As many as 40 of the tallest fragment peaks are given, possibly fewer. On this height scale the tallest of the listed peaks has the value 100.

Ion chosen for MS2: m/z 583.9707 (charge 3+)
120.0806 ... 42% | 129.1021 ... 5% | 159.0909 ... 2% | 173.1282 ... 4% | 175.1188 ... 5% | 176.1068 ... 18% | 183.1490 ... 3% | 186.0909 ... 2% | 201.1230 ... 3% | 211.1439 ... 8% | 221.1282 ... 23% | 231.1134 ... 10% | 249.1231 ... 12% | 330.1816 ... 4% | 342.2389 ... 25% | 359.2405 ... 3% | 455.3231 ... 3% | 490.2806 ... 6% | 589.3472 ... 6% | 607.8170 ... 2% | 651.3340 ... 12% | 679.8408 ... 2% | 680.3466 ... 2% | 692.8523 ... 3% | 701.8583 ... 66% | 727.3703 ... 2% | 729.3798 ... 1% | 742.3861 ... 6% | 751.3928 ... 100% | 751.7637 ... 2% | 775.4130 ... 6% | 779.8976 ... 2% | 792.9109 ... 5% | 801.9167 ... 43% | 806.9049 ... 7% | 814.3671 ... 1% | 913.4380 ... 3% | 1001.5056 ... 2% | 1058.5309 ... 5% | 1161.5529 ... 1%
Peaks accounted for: {"175.12": "y1+ +R", "359.24": "y3+ +AL", "490.28": "y4+ +M", "589.35": "y5+ +V", "775.41": "y7+ +GE", "1001.51": "y9+ +PE", "1058.53": "y10+ +G", "607.82": "y11++ +R", "651.33": "y12++ +S", "701.86": "y13++ +T", "751.39": "y14++ +V", "801.92": "y15++ +T", "249.12": "b2+ +FT", "1161.55": "b11+", "692.85": "y13-H2O++", "742.39": "y14-H2O++", "792.91": "y15-H2O++", "231.11": "b2-H2O+", "330.18": "b3-H2O+", "221.13": "a2+", "173.13": "TV-CO internal", "201.12": "TV internal", "120.08": "immonium F"}
What it could be:
1. FTVTSRGPEGEVMALR	99%
Chemical formula: C75H124N22O24S
Precursor error: +1.3 ppm
Matched intensity: 81%
Taxon: Akkermansia muciniphila
Observed mass: 1748.890 Da
Order not fixed by the main ion series: P8-E9, G10-E11, A14-L15

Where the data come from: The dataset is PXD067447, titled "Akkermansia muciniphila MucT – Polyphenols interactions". Taxon: Akkermansia muciniphila ATCC BAA-835. Conditions of this sample: strain: MucT (ATCC BAA-835); material: cells; medium: basal medium; treatment: vehicle control; time: 21 h. Enzymatic digestion was performed using trypsin. The spectra come from Orbitrap Exploris 480, and fragmentation was by HCD.